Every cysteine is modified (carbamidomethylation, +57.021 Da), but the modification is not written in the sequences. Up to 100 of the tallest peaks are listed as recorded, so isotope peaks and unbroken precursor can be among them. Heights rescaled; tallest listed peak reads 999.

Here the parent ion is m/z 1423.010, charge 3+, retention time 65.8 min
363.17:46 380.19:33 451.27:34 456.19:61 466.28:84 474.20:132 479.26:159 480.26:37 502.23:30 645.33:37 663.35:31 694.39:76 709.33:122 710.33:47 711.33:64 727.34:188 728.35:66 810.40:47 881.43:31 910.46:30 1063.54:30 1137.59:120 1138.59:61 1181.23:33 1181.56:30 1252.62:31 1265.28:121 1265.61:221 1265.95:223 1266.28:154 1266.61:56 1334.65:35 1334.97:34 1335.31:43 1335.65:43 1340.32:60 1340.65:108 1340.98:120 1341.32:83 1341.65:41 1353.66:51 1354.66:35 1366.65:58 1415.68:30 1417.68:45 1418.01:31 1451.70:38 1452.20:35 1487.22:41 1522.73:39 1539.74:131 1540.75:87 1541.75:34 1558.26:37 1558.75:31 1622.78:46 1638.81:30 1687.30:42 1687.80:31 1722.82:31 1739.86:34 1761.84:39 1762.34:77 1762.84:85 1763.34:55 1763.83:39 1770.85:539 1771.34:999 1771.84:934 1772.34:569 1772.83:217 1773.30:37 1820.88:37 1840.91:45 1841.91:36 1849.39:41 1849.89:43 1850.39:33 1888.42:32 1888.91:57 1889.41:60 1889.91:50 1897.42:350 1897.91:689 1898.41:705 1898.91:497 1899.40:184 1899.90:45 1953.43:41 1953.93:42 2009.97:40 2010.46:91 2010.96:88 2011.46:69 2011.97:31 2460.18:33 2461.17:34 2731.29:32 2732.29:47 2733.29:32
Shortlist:
  M(+15.99)TPQPGVPAEEAAAAVAAESSTGTWTTVWTDNLTDLDRYK (0.99)
Elemental formula: C185H284N48O66S
Calculated monoisotopic mass: 4266.0063 Da
Bond coverage: 16 of 39
Protein match: Ribulose bisphosphate carboxylase large chain (cbbL, P54205)
Species: Synechocystis sp.
Precursor neutral mass: 4266.008 Da
Stretches of unproven order: M1-T2, P3-Q4, P5-V7, P8-A15, A17-E19, S20-W25, N32-L33, T34-D35, L36-D37, R38-K40
Peak identities: 1771.34 = y33^2+i; 1771.84 = y33^2+2i; 1772.34 = y33^2+3i; 1770.85 = y33^2; 1897.42 = y36^2; 727.34 = b7; 479.26 = internal PQPGV; 474.20 = b4; 1539.74 = y12; 709.33 = b7-H2O; 1137.59 = y9; 1340.98 = y38^3+2i; 1340.65 = y38^3+i; 2010.46 = y38^2+i; 2010.96 = y38^2+2i; 1540.75 = y12+i; 1762.84 = y33-H2O^2+2i; 466.28 = y3; 1341.32 = y38^3+3i; 1762.34 = y33-H2O^2+i; 694.39 = y5; 2011.46 = y38^2+3i; 728.35 = b7+i; 456.19 = b4-H2O; 1138.59 = y9+i; 1340.32 = y38^3; 1889.41 = y36-H2O^2+2i; 1888.91 = y36-H2O^2+i; 1763.34 = y33-H2O^2+3i; 1353.66 = y11; 1889.91 = y36-H2O^2+3i; 710.33 = b7-H2O+i; 2732.29 = y24+i; 1840.91 = y15; 2009.97 = y38^2; 1761.84 = y33-H2O^2; 480.26 = internal PQPGV+i; 1841.91 = y15+i; 1354.66 = y11+i; 1541.75 = y12+2i; 2461.17 = y21+i; 1739.86 = y14; 2460.18 = y21; 380.19 = internal PQPG; 2733.29 = y24+2i; 2731.29 = y24; 1888.42 = y36-H2O^2; 1722.82 = y14-NH3; 1252.62 = y10; 663.35 = b7-CH4SO; 1638.81 = y13; 502.23 = internal VWTD; 910.46 = y7; 1415.68 = y25^2

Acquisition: Sample source (organism): Synechocystis sp. PCC 6803 substr. GT-I. Conditions of this sample: strain: PCC 6803 substrain GT-I; material: cells; medium: BG-11; setting: turbidostat photobioreactor, artificial day-night light regime, 7% CO2. The enzyme used for digestion was trypsin. For these measurements the instrument was Q Exactive HF and fragmentation was done by HCD.